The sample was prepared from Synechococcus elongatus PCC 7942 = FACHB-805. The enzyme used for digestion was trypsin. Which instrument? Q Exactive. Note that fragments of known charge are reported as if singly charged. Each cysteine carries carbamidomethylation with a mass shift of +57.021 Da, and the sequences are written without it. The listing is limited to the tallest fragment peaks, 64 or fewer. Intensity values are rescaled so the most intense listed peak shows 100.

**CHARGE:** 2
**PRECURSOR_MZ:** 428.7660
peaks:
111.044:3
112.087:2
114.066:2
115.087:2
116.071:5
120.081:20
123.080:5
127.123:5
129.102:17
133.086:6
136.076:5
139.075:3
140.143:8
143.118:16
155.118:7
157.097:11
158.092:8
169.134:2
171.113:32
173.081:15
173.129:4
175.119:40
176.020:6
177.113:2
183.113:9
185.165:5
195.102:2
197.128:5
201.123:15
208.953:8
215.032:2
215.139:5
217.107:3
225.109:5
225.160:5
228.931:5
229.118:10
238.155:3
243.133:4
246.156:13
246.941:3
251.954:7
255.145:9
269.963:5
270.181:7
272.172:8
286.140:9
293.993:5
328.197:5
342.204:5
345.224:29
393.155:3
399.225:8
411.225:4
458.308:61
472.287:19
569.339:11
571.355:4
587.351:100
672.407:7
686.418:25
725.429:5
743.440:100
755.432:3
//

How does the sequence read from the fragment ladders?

Precursor (2+) at m/z 428.7660: neutral mass 855.517 Da.

y fragments, read from the C-terminus, starting with one water and one proton (19.018):
y1 175.119: +156.101 = R
y2 246.156: +71.037 = A
y3 345.224: +99.068 = V
y4 458.308: +113.084 = L/I
y5 587.351: +129.043 = E
y6 686.418: +99.067 = V
y7 743.440: +57.022 = G
Delta (MH+ - last y): 113.08 = L/I

From the N-terminus, the b series, with one proton (1.007) as its origin:
b2 171.113: +170.106 = a gap that may be A + V, or G + L/I (this step gives no order)
b3 270.181: +99.068 = V
b4 399.225: +129.044 = E

The match is LGVEIVAR (calculated mass 855.518 Da). These steps cannot tell L from I.

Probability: 0.99
Peak annotations: 112.087: imm(R-NH3); 129.102: internal-GV-CO; 143.118: a2; 157.097: internal-GV; 158.092: y1-NH3; 171.113: b2; 175.119: y1; 201.123: internal-VE-CO; 215.139: internal-EI-CO; 229.118: internal-VE; 243.133: internal-EI; 246.156: y2; 270.181: b3; 286.140: internal-GVE; 328.197: y3-NH3; 342.204: internal-VEI; 345.224: y3; 399.225: b4; 458.308: y4; 569.339: y5-H2O; 587.351: y5; 686.418: y6; 725.429: y7-H2O; 743.440: y7